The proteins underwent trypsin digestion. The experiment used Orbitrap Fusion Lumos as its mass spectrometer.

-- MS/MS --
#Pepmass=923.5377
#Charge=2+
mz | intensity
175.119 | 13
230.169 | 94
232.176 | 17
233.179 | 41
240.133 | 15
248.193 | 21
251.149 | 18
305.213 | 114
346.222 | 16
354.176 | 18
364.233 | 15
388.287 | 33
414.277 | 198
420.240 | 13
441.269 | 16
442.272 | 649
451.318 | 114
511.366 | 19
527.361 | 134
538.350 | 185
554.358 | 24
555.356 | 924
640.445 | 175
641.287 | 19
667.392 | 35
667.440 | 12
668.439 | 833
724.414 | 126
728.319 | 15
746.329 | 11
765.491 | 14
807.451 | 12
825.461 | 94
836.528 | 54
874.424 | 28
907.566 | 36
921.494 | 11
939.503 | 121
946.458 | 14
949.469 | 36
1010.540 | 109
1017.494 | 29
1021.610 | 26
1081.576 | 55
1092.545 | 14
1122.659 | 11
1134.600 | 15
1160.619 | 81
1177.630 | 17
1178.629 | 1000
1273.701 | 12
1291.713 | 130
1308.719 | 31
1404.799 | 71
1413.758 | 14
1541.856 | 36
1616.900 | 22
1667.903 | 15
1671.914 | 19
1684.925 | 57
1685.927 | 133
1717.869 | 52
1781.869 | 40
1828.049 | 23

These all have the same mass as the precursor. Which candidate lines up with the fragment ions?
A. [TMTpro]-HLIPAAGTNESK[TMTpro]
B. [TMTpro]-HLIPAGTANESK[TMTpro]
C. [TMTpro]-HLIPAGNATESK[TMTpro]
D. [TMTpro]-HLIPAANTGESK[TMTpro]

Best fit: D
b and y ions matched in the spectrum: 16 for A, 14 for B, 14 for C and 20 for D.

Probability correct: 99%
Peak identities:
- y1, 451.318
- y2, 538.350
- y3, 667.392
- y4, 724.414
- y5, 825.461
- y6, 939.503
- y7, 1010.540
- y8, 1081.576
- y9, 1178.629
- y10, 1291.713
- y11, 1404.799
- b1, 442.272
- b2, 555.356
- b3, 668.439
- b4, 765.491
- b5, 836.528
- b6, 907.566
- b7, 1021.610
- b8, 1122.659
- b10, 1308.719
- y5-18, 807.451
- y6-18, 921.494
- y9-18, 1160.619
- y10-18, 1273.701
- a1, 414.277
- a2, 527.361
- a3, 640.445
- internal-PAA, 240.133
- internal-PAAN, 354.176
- tag ion, 305.213